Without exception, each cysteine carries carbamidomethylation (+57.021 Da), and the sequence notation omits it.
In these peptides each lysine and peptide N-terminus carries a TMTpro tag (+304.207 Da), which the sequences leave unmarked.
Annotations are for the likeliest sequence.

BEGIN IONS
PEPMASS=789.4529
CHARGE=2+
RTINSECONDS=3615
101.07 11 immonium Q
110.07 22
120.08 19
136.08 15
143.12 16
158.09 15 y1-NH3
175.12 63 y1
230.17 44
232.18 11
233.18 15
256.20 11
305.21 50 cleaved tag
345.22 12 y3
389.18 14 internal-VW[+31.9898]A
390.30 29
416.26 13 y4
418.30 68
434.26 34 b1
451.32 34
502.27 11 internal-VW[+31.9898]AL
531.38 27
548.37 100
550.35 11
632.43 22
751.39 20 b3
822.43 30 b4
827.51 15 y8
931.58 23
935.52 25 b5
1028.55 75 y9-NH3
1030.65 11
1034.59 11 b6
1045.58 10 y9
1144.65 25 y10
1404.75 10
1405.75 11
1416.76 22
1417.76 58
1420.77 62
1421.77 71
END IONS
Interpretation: EVW[+31.9898]ALVQAGIR
Est. probability: 0.90
Next best: none close
PTMs: dioxidation on W3; Molecular formula: C65[13C]7H117N17[15N]2O20; Monoisotopic mass: 1576.8898 Da; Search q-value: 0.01; From protein: Fatty acid synthase (FASN, P49327); Species: Homo sapiens; Measured neutral mass: 1576.891 Da; Order not fixed by the main ion series: G9-I10

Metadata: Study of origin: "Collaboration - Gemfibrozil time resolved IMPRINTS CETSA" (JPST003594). Sample species: Homo sapiens. Sample conditions: strain: PC3; fraction: 18. Proteolysis was carried out with trypsin. Measured on Q Exactive (HCD).